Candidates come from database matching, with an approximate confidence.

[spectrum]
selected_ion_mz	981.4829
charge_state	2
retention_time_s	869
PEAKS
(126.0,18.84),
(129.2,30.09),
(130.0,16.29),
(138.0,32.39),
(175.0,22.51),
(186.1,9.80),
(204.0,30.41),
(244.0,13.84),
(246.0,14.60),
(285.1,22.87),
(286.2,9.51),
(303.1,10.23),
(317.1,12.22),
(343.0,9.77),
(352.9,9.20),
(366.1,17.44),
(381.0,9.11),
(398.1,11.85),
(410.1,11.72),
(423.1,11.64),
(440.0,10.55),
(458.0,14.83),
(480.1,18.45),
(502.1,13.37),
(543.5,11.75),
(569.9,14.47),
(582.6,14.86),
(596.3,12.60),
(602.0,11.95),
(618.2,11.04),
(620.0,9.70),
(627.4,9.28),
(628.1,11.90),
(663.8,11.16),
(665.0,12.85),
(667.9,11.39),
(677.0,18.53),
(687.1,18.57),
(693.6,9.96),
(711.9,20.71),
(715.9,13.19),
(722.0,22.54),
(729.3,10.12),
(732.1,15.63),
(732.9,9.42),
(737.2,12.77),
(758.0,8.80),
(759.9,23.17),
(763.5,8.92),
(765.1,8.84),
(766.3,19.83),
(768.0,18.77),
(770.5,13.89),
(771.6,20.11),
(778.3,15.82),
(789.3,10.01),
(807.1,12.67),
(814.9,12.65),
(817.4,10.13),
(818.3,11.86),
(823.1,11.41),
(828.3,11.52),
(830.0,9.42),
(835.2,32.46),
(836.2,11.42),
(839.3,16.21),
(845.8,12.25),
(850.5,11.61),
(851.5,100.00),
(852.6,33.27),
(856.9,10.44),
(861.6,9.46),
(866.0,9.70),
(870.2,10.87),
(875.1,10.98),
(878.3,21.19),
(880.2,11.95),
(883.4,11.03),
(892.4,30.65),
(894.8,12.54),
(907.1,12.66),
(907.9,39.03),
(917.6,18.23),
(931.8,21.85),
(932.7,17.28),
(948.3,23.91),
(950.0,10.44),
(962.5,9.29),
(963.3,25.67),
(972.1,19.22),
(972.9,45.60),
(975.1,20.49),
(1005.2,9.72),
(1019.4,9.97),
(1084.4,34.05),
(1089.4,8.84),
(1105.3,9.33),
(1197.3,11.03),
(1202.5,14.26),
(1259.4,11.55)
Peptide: FHLDDHLGGTSQTIHQR 0.99
Cleavages seen: 8 of 16
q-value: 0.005
From protein: Paired amphipathic helix protein Sin3a (Sin3A, A0A0B4K765)
Measured neutral mass: 1960.951 Da
Order not shown by the fragments: H2-L3, G8-I14
Peak identities: 175.0 y1 +R; 303.1 y2 +Q; 440.0 y3 +H; 1084.4 y10; 667.9 y12++ +HL; 907.9 y16++; 398.1 b3 +FHL; 628.1 b5 +DD; 765.1 b6 +H; 878.3 b7 +L; 423.1 y3-NH3; 737.2 a6; 285.1 b2 or y2-H2O

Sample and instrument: The study covers Drosophila melanogaster and Homo sapiens. The sample: strain: S2. Protein cleavage by trypsin. Analysis was carried out on Orbitrap Fusion. MS2 resolution: low (0.5 m/z tolerance).